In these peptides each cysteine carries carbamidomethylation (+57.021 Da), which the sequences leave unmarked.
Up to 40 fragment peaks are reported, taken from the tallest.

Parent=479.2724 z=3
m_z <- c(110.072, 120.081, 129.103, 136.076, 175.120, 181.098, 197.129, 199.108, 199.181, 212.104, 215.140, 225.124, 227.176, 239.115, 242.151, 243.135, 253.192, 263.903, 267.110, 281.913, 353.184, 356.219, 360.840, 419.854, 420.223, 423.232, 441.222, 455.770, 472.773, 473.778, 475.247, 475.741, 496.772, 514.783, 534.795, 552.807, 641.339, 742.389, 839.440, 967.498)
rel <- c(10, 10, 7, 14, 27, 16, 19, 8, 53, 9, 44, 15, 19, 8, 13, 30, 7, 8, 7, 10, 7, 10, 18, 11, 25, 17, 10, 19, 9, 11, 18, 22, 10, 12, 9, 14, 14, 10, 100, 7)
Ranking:
1. ILELQPTSLHER, probability 99%
Modified residues: none | Chemical formula: C63H106N18O20 | Error: +8.5 ppm | Cleavages seen: 8 of 11 | Source protein: D-fructose-1,6-bisphosphate 1-phosphohydrolase (MGAL_10B007825, A0A8B6DL23) | Residues: 167-178 | Order not fixed by the main ion series: S8-L9, H10-E11
Fragment annotation: 839.44 (y7); 199.18 (a2); 215.14 (int. LE-CO); 243.14 (int. LE); 175.12 (y1); 420.22 (y7++); 475.74 (y8-NH3++); 227.18 (b2); 475.25 (y8-H2O++); 181.10 (int. PT-H2O); 225.12 (int. LE-H2O); 641.34 (y5); 242.15 (int. LQ); 742.39 (y6); 110.07 (Imm-H); 441.22 (y3); 356.22 (b3); 199.11 (int. PT); 239.12 (int. HE-CO); 967.50 (y8); 267.11 (int. HE)

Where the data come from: Sample: Mytilus galloprovincialis. Sample conditions: material: digestive gland. Protease: trypsin. Instrument used: LTQ Orbitrap Velos.